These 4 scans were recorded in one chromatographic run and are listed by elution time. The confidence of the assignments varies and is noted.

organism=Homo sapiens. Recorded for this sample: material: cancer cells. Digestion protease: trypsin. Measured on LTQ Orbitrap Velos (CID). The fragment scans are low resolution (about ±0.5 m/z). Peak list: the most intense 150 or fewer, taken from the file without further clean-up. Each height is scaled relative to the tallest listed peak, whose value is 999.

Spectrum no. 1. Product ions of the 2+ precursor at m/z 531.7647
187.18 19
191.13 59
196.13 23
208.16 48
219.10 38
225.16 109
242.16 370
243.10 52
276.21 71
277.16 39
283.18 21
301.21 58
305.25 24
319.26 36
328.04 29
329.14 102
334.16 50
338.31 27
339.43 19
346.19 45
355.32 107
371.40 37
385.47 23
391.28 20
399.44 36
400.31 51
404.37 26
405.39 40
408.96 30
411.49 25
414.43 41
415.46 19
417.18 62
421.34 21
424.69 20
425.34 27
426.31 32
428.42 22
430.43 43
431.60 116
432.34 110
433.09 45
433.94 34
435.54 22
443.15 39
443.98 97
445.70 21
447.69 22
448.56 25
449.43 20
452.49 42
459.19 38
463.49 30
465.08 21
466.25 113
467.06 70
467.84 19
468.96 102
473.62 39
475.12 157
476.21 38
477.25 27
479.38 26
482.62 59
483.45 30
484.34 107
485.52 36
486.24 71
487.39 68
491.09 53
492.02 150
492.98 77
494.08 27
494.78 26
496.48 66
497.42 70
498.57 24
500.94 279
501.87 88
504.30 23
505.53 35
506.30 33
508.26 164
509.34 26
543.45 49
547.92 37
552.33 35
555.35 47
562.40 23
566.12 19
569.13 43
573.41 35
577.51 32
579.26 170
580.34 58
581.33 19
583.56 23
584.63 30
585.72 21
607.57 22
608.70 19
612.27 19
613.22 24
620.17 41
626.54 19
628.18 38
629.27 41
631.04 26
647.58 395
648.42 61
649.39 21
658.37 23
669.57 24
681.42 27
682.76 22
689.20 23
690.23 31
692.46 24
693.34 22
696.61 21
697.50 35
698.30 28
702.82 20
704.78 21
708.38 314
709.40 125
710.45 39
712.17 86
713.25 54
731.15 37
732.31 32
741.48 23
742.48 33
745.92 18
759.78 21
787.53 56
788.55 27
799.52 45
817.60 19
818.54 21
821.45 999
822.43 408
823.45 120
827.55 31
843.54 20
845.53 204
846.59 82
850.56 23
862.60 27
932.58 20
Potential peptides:
* LQLEACETR	0.90
Ion assignments: b2-NH3 (225.16) | b2 (242.16) | y2 (276.21) | b3-NH3 (338.31) | b3 (355.32) | b4-H2O or y8-H2O++ (466.25) | b4 (484.34) | b4 isotope (485.52) | y4 (508.26) | y4 isotope (509.34) | b5 (555.35) | y5 (579.26) | y5 isotope (580.34) | b6 (658.37) | y6 (708.38) | y6 isotope (709.40) | y7 (821.45) | y7 isotope (822.43)

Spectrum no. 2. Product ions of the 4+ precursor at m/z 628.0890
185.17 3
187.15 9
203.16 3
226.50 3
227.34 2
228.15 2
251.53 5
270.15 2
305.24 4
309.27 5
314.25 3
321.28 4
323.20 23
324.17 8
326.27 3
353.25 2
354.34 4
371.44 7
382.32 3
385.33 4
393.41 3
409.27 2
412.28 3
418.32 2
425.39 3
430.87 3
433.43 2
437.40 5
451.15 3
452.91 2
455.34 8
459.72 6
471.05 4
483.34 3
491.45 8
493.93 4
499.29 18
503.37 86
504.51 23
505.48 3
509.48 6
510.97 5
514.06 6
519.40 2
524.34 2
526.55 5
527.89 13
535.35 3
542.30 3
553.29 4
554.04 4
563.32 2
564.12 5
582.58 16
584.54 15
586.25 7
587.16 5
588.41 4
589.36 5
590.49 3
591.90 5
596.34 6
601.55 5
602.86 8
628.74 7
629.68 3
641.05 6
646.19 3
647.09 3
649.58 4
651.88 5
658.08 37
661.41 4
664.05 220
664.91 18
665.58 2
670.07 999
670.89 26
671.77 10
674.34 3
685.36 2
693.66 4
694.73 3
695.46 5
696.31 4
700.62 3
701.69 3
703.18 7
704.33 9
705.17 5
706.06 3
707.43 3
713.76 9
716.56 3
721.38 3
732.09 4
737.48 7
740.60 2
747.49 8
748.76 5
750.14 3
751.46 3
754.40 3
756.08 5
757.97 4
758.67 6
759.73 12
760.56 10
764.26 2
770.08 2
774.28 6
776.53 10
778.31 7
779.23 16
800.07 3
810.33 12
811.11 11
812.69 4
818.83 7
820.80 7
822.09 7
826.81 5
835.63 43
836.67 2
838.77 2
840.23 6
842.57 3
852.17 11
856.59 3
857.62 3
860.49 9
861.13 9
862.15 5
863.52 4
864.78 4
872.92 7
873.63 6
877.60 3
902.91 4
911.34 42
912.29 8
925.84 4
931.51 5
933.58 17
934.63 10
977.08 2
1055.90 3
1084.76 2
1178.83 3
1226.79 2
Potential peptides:
* GDKADKASASAPAPASATEILLTPAR	0.60
* other	0.40
Ion assignments: b15++ (670.07) | b20-H2O++ (911.34)

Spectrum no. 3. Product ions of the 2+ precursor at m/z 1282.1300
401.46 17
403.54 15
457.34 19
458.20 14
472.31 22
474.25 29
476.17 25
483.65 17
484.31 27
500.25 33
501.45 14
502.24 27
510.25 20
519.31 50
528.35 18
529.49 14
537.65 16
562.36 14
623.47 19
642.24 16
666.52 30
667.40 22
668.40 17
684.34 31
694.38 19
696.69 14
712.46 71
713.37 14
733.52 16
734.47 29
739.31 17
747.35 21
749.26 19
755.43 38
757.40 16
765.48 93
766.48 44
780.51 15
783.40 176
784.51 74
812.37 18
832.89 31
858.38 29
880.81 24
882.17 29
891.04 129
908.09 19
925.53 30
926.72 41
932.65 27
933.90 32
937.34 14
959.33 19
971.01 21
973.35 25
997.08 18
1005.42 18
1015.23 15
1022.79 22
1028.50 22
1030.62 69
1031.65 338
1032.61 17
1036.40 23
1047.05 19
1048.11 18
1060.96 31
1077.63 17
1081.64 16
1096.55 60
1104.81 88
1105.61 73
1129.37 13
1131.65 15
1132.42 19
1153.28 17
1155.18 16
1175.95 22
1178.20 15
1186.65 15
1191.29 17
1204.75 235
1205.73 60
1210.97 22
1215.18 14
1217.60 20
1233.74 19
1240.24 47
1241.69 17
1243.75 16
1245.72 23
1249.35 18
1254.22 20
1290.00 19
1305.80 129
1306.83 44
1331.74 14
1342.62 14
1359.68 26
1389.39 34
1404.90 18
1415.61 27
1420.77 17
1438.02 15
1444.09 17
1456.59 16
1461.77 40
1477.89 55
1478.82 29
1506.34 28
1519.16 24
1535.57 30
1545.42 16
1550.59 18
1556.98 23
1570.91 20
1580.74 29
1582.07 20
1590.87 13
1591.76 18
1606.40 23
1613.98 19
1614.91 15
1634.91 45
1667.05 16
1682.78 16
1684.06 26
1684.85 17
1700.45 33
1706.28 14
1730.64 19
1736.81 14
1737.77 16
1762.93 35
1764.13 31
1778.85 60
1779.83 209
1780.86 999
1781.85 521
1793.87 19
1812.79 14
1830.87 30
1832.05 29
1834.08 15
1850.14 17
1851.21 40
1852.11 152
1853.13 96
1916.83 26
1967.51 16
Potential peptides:
* APSVFPLAPCCGDTPSSTVTLGCLVK	0.90
Ion assignments: a5 (474.25) | b5-H2O (484.31) | y5 (519.31) | b7 (712.46) | b7 isotope (713.37) | a8 (755.43) | b8-H2O (765.48) | b8 (783.40) | b8 isotope (784.51) | y18++ (891.04) | y21++ (1031.65) | y22++ (1104.81) | y12 (1204.75) | y12 isotope (1205.73) | y13 (1305.80) | y13 isotope (1306.83) | b14 (1359.68) | y15 (1477.89) | y15 isotope (1478.82) | y16 (1580.74) | y18-H2O (1762.93) | y18-H2O isotope (1764.13) | y18 (1780.86) | y18 isotope (1781.85) | b19 (1830.87) | b19 isotope (1832.05) | y19 (1852.11) | y19 isotope (1853.13)

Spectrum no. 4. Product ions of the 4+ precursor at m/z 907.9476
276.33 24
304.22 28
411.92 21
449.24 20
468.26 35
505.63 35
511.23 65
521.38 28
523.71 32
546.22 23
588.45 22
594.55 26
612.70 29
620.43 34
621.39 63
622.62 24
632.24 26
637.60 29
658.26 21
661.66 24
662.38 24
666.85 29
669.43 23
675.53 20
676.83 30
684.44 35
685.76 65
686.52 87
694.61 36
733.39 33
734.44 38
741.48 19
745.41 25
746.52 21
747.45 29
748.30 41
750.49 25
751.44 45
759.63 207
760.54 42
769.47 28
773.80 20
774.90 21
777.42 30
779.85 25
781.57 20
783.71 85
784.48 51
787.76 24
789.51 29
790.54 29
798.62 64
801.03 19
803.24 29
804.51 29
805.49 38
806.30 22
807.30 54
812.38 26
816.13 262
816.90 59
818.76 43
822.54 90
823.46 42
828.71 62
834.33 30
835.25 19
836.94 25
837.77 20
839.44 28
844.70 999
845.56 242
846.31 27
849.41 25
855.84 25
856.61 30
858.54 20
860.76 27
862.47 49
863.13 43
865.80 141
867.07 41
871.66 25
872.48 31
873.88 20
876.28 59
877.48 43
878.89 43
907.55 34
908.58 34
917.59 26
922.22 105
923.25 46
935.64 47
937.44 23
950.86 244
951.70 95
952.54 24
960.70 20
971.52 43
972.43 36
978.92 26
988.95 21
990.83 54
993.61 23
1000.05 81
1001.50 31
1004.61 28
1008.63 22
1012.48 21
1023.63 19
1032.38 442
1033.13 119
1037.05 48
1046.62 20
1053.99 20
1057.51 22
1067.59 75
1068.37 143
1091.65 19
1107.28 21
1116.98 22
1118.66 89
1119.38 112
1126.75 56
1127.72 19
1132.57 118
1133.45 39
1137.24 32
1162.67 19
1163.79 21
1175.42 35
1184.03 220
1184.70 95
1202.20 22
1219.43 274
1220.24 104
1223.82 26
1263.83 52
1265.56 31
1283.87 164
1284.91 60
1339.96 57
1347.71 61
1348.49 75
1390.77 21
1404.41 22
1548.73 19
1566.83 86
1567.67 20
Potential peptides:
* FQSSAVMALQEACEAYLVGLFEDTNLCAIHAKR	0.90
Ion assignments: y4 (511.23) | b5 (521.38) | b6 (620.43) | b7 (751.44) | y13++ (759.63) | y14++ (816.13) | b8 (822.54) | b8 isotope (823.46) | y15++ (844.70) | b16++ (865.80) | b17++ (922.22) | y17++ (950.86) | b19++ (1000.05) | y18++ (1032.38) | y31+++ (1118.66) | y10 (1126.75) | y10 isotope (1127.72) | y20++ (1132.57) | y21++ (1184.03) | y22++ (1219.43) | y23++ (1283.87) | b15 (1566.83) | b15 isotope (1567.67)